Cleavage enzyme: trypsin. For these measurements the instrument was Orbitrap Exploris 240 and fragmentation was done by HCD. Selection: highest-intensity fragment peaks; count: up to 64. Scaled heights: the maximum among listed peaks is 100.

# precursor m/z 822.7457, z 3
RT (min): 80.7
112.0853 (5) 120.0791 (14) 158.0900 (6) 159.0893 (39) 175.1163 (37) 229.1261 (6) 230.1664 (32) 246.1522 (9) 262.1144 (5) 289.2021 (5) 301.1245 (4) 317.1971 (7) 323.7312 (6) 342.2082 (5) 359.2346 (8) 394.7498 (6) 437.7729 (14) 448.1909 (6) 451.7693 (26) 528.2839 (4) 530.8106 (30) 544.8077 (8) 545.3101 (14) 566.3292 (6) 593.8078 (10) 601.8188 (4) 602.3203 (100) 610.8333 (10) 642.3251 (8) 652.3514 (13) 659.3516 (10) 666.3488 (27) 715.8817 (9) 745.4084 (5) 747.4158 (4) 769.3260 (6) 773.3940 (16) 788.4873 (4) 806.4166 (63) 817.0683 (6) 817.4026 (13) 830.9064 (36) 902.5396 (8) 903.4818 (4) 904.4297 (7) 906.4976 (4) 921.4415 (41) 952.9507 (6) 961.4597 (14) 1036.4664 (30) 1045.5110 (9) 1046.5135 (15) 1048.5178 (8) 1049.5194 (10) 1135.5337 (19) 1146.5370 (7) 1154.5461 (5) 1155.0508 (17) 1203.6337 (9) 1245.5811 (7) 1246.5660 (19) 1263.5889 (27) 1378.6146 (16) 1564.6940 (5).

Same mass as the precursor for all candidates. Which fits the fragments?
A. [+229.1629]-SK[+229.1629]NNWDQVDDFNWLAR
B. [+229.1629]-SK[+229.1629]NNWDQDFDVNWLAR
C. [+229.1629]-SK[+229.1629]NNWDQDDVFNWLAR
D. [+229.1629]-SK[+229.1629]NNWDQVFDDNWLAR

A, [+229.1629]-SK[+229.1629]NNWDQVDDFNWLAR. Matching the b and y ions to the spectrum gives 25 for A, 19 for B, 21 for C and 21 for D.

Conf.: 0.99
Peak assignments:
mz,ion
175.12,y(1)
246.15,y(2)
359.23,y(3)
545.31,y(4)
659.35,y(5)
806.42,y(6)
921.44,y(7)
1036.47,y(8)
1135.53,y(9)
1263.59,y(10)
1378.61,y(11)
1564.69,y(12)
317.20,b(1)
788.49,b(3)
394.75,b(3)²⁺
902.54,b(4)
451.77,b(4)²⁺
544.81,b(5)²⁺
1203.63,b(6)
602.32,b(6)²⁺
666.35,b(7)²⁺
715.88,b(8)²⁺
773.39,b(9)²⁺
830.91,b(10)²⁺
961.46,b(12)²⁺
158.09,y(1)-NH3
229.13,y(2)-NH3
342.21,y(3)-NH3
528.28,y(4)-NH3
642.33,y(5)-NH3
1245.58,y(10)-H2O
1246.57,y(10)-NH3
593.81,b(6)-NH3²⁺
952.95,b(12)-NH3²⁺
289.20,a(1)
817.07,prec-NH3³⁺
262.11,FN internal
301.12,NW internal
448.19,FNW internal
112.09,R-NH3 immonium
120.08,F immonium
159.09,W immonium
230.17,intact tag
817.40,prec-NH3³⁺ iso1